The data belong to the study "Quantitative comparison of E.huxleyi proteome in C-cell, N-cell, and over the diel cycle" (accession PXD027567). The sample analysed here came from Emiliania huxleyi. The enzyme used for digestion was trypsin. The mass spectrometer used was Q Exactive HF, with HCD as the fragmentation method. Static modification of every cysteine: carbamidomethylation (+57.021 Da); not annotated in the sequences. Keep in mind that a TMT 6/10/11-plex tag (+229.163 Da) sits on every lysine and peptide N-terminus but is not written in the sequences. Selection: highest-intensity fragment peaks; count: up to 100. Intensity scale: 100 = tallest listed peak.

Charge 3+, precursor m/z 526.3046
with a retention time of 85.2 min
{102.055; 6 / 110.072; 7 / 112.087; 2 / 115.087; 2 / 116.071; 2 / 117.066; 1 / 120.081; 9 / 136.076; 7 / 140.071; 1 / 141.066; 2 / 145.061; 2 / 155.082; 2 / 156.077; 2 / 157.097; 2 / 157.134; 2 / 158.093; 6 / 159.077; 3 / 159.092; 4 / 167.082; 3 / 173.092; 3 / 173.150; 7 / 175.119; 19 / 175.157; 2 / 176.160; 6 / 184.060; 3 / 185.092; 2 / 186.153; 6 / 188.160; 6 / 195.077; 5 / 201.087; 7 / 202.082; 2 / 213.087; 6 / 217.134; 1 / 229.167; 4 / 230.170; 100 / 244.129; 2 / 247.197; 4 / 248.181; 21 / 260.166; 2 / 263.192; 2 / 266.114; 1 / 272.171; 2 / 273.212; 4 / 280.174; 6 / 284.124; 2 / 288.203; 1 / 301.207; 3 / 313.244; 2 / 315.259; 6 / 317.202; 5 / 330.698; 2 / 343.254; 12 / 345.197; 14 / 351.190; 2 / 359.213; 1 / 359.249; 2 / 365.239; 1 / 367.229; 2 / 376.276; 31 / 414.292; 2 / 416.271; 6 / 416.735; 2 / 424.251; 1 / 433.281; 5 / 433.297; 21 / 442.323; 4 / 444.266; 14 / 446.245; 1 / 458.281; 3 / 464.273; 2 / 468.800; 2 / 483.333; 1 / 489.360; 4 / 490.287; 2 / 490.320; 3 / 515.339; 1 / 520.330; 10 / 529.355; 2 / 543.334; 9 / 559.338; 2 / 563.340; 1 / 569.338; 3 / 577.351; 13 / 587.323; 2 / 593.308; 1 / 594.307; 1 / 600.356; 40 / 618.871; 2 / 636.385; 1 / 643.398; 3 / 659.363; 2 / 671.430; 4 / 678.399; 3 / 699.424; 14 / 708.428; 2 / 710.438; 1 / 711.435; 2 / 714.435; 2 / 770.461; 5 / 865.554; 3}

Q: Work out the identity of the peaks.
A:
| m/z | ion |
|---|---|
| 376.276 | y1 |
| 433.297 | y2 |
| 520.330 | y3 |
| 577.351 | y4 |
| 678.399 | y5 |
| 345.197 | b1 |
| 444.266 | b2 |
| 543.334 | b3 |
| 600.356 | b4 |
| 699.424 | b5 |
| 770.461 | b6 |
| 359.249 | y1-NH3 |
| 559.338 | y4-H2O |
| 280.174 | y4-H2O++ |
| 330.698 | y5-H2O++ |
| 317.202 | a1 |
| 416.271 | a2 |
| 515.339 | a3 |
| 671.430 | a5 |
| 202.082 | int GSG |
| 102.055 | immonium E |
| 230.170 | tag ion |

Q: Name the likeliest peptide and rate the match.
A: DVVGVAETGSGK
Match confidence: 0.99